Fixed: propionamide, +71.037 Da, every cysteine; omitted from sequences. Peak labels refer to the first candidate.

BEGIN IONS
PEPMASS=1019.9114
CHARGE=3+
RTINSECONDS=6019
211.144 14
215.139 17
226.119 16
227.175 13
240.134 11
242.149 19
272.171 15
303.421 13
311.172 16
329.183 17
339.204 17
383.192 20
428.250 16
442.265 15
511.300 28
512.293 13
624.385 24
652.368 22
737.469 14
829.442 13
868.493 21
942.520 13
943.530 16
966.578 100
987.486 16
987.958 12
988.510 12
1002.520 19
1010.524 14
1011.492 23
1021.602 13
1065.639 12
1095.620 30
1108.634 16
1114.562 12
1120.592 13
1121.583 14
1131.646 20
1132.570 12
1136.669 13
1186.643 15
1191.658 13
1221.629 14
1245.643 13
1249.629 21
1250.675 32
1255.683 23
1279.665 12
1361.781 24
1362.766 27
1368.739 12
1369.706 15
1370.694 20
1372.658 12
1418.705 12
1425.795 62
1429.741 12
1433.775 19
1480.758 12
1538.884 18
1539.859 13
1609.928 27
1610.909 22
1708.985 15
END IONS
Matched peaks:
511.300	y4
624.385	y5 +I
737.469	y6 +I
1021.602	y9 +GQV
1108.634	y10 +S
1255.683	y11 +M(+15.99)
1425.795	y13 +GL
1538.884	y14 +I
1609.928	y15 +A
1708.985	y16 +V
1095.620	y21^2
428.250	b5
868.493	b9
1250.675	b13
1186.643	y23-NH3^2
339.204	b4-H2O
652.368	b7-NH3
240.134	APA internal
242.149	AIG internal
329.183	GVTA internal
383.192	PAVD internal
Candidate sequences:
1. VGVTALQQAPAVDVVAIGLM(+15.99)SGQVIIHNIK - strong
Modifications: oxidation on M20
Molecular formula: C136H233N37O40S
Monoisotopic mass: 3056.7056 Da
Precursor error: +2.2 ppm
Explained intensity: 38%
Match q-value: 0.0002
From protein: WD repeat-containing protein 36 (WDR36, Q8NI36)
Location: 192-221
Protein's organism: Homo sapiens
Precursor neutral mass: 3056.712 Da

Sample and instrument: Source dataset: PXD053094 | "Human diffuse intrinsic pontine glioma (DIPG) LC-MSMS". This sample is of Homo sapiens origin. Conditions of this sample: material: anti-Flag immunoprecipitate from whole-cell lysate; extract: Flag affinity pull-down, SDS-PAGE gel bands. Proteins were cut into peptides with trypsin. Recorded with HCD fragmentation (instrument: Q Exactive HF).